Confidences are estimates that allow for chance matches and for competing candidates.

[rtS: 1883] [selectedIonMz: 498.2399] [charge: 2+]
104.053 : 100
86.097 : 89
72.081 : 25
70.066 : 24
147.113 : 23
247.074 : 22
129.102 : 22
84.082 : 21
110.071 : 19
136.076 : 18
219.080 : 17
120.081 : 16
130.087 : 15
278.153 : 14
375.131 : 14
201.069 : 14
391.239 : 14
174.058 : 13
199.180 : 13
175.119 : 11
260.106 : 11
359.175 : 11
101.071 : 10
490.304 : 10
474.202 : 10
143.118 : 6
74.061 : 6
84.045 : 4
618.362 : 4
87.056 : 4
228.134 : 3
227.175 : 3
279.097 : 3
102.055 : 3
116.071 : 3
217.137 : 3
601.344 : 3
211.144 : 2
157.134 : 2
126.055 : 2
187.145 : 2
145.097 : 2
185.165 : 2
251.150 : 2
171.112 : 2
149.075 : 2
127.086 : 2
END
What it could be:
1. MDMQVLMK	99%
Chemical formula: C41H74N10O12S3
Monoisotopic mass: 994.4650 Da
Explained intensity: 71%
Bonds covered: 6 of 7
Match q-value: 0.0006
Peak assignments: 72.081 imm. V, 84.045 imm. Q-NH3, 84.082 imm. K-NH3, 86.097 imm. L/I, 101.071 imm. Q, 104.053 imm. M, 129.102 y1-H2O, 130.087 y1-NH3, 147.113 y1, 219.080 a2, 228.134 int QV, 247.074 b2, 260.106 int MQ, 278.153 y2, 359.175 int MQV, 375.131 int DMQ, 391.239 y3, 474.202 int DMQV, 490.304 y4, 601.344 y5-NH3, 618.362 y5

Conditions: The digesting enzyme was trypsin. Data were collected on Q Exactive.